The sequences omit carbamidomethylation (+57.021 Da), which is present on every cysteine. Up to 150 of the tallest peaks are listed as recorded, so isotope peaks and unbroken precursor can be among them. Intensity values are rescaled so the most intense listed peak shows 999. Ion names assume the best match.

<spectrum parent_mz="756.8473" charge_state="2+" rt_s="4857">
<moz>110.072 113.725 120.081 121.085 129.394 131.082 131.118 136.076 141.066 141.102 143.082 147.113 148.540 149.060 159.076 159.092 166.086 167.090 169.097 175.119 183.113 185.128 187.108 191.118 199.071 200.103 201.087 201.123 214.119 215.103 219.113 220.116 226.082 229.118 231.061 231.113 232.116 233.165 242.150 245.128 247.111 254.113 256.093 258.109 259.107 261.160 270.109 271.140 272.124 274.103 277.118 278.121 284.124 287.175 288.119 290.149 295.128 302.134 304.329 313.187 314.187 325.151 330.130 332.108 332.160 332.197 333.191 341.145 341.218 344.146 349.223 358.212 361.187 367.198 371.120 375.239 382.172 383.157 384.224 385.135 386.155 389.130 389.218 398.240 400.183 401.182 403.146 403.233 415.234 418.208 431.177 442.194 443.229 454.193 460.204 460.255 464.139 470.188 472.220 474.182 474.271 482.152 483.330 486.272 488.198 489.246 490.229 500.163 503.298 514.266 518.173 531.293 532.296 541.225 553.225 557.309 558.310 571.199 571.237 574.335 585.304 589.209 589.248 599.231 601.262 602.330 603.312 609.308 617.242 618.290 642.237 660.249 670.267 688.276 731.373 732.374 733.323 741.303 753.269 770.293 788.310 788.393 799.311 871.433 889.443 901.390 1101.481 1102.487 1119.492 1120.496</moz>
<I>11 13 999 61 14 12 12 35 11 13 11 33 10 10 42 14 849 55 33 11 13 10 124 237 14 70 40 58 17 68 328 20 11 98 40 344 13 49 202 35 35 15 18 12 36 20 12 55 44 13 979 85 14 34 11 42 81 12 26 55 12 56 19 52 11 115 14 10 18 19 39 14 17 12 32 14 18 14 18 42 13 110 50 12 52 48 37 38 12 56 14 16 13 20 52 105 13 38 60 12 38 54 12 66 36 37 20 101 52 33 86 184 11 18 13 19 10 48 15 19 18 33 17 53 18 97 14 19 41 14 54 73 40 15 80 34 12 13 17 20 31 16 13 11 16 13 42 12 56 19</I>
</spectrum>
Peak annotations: imm F 120.08, imm F M+1 121.09, int. GT-CO 131.08, int. GT-H2O 141.07, int. AA 143.08, int. GT 159.08, y1 166.09, y1 M+1 167.09, int. DV-CO 187.11, a2 191.12, int. QA 200.10, int. AE 201.09, int. VE-CO 201.12, int. DV 215.10, b2 219.11, b2 M+1 220.12, int. VE 229.12, int. DD 231.06, int. FI-CO 233.17, int. IQ 242.15, int. AAE-H2O 254.11, int. GTD-H2O 256.09, int. AEG 258.11, int. FI 261.16, int. EGT-H2O 270.11, int. QAA 271.14, int. AAE 272.12, int. GTD 274.10, y2-H2O 277.12, y2-H2O M+1 278.12, int. EGT 288.12, y2 295.13, int. IQA 313.19, int. IQA M+1 314.19, int. DDV 330.13, int. TDD 332.11, b3 332.20, int. DVE 344.15, int. IQAA 384.22, int. GTDD 389.13, int. FIQ 389.22, int. QAAE 400.18, int. EGTD 403.15, int. TDDV 431.18, b4-NH3 443.23, b4 460.26, a5 503.30, b5-NH3 514.27, b5 531.29, b5 M+1 532.30, a6 574.34, b6-NH3 585.30, b6 602.33, b7 731.37, b7 M+1 732.37, b8 788.39, b9-H2O 871.43, b9 889.44, b11-H2O 1101.48, b11-H2O M+1 1102.49, b11 1119.49, b11 M+1 1120.50
Candidates:
1. AFIQAAEGTDDVEF (prob. 0.99)
Modified residues: none | Monoisotopic mass: 1511.6780 Da | Bonds covered: 11 of 13 | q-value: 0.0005 | Cleavage: one end was not made by the enzyme | Order not shown by the fragments: A1-F2

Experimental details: The peptides result from digestion with trypsin. Data were collected on Q Exactive.